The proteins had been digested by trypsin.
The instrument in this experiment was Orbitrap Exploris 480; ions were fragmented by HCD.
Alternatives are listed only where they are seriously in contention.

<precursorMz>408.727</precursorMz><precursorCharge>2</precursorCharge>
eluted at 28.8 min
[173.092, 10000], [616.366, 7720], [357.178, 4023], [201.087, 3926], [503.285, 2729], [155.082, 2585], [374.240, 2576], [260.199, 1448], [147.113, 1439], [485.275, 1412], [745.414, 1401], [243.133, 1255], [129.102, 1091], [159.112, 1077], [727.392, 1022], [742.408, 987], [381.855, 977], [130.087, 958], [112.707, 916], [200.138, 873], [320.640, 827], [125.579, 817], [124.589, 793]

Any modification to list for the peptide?
None.

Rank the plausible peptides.
AEIENIK
Confidence in the match: secure, 99%

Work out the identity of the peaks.
| m/z | ion |
|---|---|
| 129.102 | y1-H2O |
| 130.087 | y1-NH3 |
| 147.113 | y1 |
| 173.092 | a2 |
| 201.087 | b2 |
| 243.133 | internal-EI |
| 260.199 | y2 |
| 357.178 | internal-IEN |
| 374.240 | y3 |
| 485.275 | y4-H2O |
| 503.285 | y4 |
| 616.366 | y5 |
| 727.392 | y6-H2O |
| 745.414 | y6 |

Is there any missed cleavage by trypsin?
The peptide contains none.